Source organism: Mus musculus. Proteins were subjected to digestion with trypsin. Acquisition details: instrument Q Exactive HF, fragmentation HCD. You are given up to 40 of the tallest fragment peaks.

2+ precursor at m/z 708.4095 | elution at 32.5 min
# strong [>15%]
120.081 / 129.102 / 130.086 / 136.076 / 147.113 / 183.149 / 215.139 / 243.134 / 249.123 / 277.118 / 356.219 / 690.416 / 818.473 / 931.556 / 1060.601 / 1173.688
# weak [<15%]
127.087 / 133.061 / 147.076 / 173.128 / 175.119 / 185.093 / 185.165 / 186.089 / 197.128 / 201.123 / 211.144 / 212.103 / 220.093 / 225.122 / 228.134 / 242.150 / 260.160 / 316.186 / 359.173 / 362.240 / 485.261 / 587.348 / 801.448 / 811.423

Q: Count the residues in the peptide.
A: The peptide is 12 residues long.

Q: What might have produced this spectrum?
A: LEIELQSQLSKK
Confidence in the match: 99%

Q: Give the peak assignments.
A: 147.113 = y1 +K; 362.240 = y3 +SK; 690.416 = y6 +SQL; 818.473 = y7 +Q; 931.556 = y8 +L; 1060.601 = y9 +E; 1173.688 = y10 +I; 587.348 = y10(2+); 243.134 = b2 +LE; 356.219 = b3 +I; 485.261 = b4 +E; 129.102 = y1-H2O; 130.086 = y1-NH3; 801.448 = y7-NH3; 225.122 = b2-H2O; 215.139 = a2; 173.128 = int LS-CO; 201.123 = int LS; 242.150 = int LQ